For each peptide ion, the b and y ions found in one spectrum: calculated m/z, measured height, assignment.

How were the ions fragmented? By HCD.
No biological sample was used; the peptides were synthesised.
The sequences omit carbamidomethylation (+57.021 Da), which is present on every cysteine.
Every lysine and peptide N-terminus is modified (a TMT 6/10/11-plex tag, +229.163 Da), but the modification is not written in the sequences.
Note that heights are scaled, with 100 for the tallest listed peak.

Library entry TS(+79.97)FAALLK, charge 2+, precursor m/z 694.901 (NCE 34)
BEGIN PEAKS
> 331.218=53 b1
> 376.276=100 y1
> 489.360=59 y2
> 498.216=22 b2
> 602.444=46 y3
> 673.481=56 y4
> 716.322=22 b4
> 744.518=41 y5
> 787.359=15 b5
> 891.586=53 y6
> 900.443=11 b6
> 1013.527=9 b7
> 1058.585=3 y7
END PEAKS

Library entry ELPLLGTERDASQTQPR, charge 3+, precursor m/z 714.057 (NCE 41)
BEGIN PEAKS
> 175.119=19 y1
> 272.172=38 y2
> 315.172=2 y5^2
> 359.213=99 b1
> 400.230=9 y3
> 472.297=100 b2
> 501.278=12 y4
> 529.771=15 y9^2
> 569.350=14 b3
> 594.292=4 y10^2
> 619.869=4 b9^2
> 629.337=8 y5
> 644.816=2 y11^2
> 673.326=6 y12^2
> 677.382=11 b10^2
> 682.434=58 b4
> 712.901=2 b11^2
> 716.369=15 y6
> 729.868=4 y13^2
> 756.417=8 b12^2
> 786.410=2 y14^2
> 787.406=33 y7
> 795.518=12 b5
> 820.446=9 b13^2
> 834.937=20 y15^2
> 852.539=7 b6
> 870.970=4 b14^2
> 891.479=13 y16^2
> 902.433=16 y8
> 934.999=5 b15^2
> 953.587=1 b7
> 983.526=4 b16^2
> 1058.534=1 y9
> 1082.630=2 b8
END PEAKS

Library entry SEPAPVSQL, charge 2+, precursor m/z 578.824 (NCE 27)
BEGIN PEAKS
> 132.102=1 y1
> 260.160=10 y2
> 347.193=21 y3
> 446.245=9 b2
> 543.314=18 y5
> 614.335=100 b4
> 711.387=2 b5
> 810.456=64 b6
> 897.488=24 b7
> 1025.547=4 b8
END PEAKS

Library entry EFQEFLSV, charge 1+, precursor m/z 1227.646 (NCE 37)
BEGIN PEAKS
> 205.118=2 y2
> 359.213=87 b1
> 506.281=55 b2
> 634.340=71 b3
> 763.382=100 b4
> 910.451=38 b5
> 1023.535=8 b6
> 1110.567=2 b7
END PEAKS

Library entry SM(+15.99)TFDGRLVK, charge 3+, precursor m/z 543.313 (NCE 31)
BEGIN PEAKS
> 317.202=1 b1
> 376.276=7 y1
> 401.279=100 y5^2
> 475.344=6 y2
> 520.755=2 b7^2
> 532.327=5 y7^2
> 565.285=1 b3
> 582.851=1 y8^2
> 588.428=6 y3
> 712.354=1 b4
> 827.381=20 b5
END PEAKS

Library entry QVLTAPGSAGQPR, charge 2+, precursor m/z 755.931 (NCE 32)
BEGIN PEAKS
> 175.119=6 y1
> 272.172=17 y2
> 358.229=100 b1
> 400.230=2 y3
> 457.297=75 b2
> 528.289=5 y5
> 570.381=57 b3
> 615.321=3 y6
> 671.429=49 b4
> 742.466=75 b5
> 769.395=92 y8
> 840.432=42 y9
> 896.540=5 b7
> 941.480=69 y10
> 983.572=6 b8
> 1054.564=80 y11
> 1111.631=10 b10
> 1153.632=72 y12
> 1239.689=19 b11
END PEAKS

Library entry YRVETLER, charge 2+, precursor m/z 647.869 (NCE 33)
BEGIN PEAKS
> 175.119=100 y1
> 304.162=3 y2
> 389.226=2 b4^2
> 393.234=4 b1
> 417.246=3 y3
> 439.750=2 b5^2
> 451.756=2 y7^2
> 496.292=4 b6^2
> 518.293=25 y4
> 549.335=8 b2
> 560.814=20 b7^2
> 746.404=9 y6
> 777.446=13 b4
> 878.493=2 b5
> 991.577=2 b6
> 1120.620=34 b7
END PEAKS

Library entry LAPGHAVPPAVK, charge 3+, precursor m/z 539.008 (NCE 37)
BEGIN PEAKS
> 322.221=39 y4^2
> 343.254=4 b1
> 353.216=100 b5^2
> 370.747=95 y5^2
> 376.276=19 y1
> 388.734=57 b6^2
> 414.291=15 b2
> 438.269=6 b7^2
> 475.344=15 y2
> 546.381=15 y3
> 568.366=26 b4
> 643.434=29 y4
> 705.424=8 b5
> 740.487=34 y5
> 776.462=15 b6
> 839.555=1 y6
> 875.530=9 b7
END PEAKS

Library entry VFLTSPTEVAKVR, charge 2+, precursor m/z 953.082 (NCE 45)
BEGIN PEAKS
> 175.119=41 y1
> 274.187=4 y2
> 329.239=100 b1
> 476.307=69 b2
> 589.391=24 b3
> 631.445=6 y3
> 690.439=11 b4
> 702.482=7 y4
> 777.471=6 b5
> 801.551=14 y5
> 930.593=3 y6
> 1128.694=16 y8
> 1203.682=3 b9
> 1215.726=7 y9
> 1274.719=3 b10
> 1316.774=10 y10
> 1429.858=5 y11
> 1576.926=6 y12
END PEAKS

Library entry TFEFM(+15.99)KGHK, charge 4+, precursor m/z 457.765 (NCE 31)
BEGIN PEAKS
> 257.171=40 y2^2
> 285.682=18 y3^2
> 309.876=10 y4^3
> 331.218=12 b1
> 358.888=6 y5^3
> 376.276=84 y1
> 407.911=21 y6^3
> 464.311=61 y4^2
> 478.286=37 b2
> 484.928=6 b8^3
> 499.948=2 y8^3
> 513.335=33 y2
> 537.828=18 y5^2
> 570.356=34 y3
> 607.329=100 b3
> 611.363=9 y6^2
> 629.849=9 b6^2
> 658.360=19 b7^2
> 675.884=2 y7^2
> 726.889=1 b8^2
> 749.418=1 y8^2
> 754.397=37 b4
> 901.433=1 b5
END PEAKS